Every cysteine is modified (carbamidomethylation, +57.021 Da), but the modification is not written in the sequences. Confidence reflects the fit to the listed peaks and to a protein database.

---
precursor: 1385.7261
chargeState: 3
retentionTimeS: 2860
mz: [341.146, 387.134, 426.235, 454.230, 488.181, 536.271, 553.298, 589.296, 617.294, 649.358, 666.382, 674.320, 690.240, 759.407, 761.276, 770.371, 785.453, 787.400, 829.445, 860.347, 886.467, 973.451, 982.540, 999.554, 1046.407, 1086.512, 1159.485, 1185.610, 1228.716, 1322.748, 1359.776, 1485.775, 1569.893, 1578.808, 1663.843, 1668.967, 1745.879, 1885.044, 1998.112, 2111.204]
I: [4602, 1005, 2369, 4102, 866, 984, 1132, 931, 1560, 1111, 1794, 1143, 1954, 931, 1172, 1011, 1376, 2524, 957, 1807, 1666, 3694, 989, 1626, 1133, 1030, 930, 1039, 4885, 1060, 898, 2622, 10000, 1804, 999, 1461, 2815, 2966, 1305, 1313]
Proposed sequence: VLPENIYGIGEPCETSDAVLISEVPLMPTKLEVVDVTK
Certainty: strong, 90%
Other contenders: none
Theoretical neutral mass: 4154.1419 Da
Taxon: Sus scrofa
Residues whose order the peaks leave open: V1-N5, G10-E11, P12-V19, S22-E23, P25-M27, P28-K38
Fragment matches: [(1569.893, "y14"), (1228.716, "y11"), (341.146, "PEN internal"), (454.230, "LPEN internal"), (1885.044, "y17"), (1485.775, "y27^2"), (690.240, "PCETSD internal"), (1578.808, "y29^2"), (666.382, "b6"), (886.467, "b8"), (999.554, "b9"), (617.294, "PENIY internal"), (1668.967, "y15"), (785.453, "y14^2"), (2111.204, "y19"), (1998.112, "y18"), (553.298, "b5"), (649.358, "b6-NH3"), (1185.610, "b11"), (387.134, "EPC internal"), (1663.843, "y31^2"), (536.271, "b5-NH3"), (829.445, "b7"), (488.181, "PCET internal")]

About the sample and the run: The sample under study is from Sus scrofa domesticus. Conditions of this sample: material: decellularized heart extracellular matrix hydrogel. The digestion used trypsin. Fragment spectra were generated by HCD and measured on Q Exactive HF.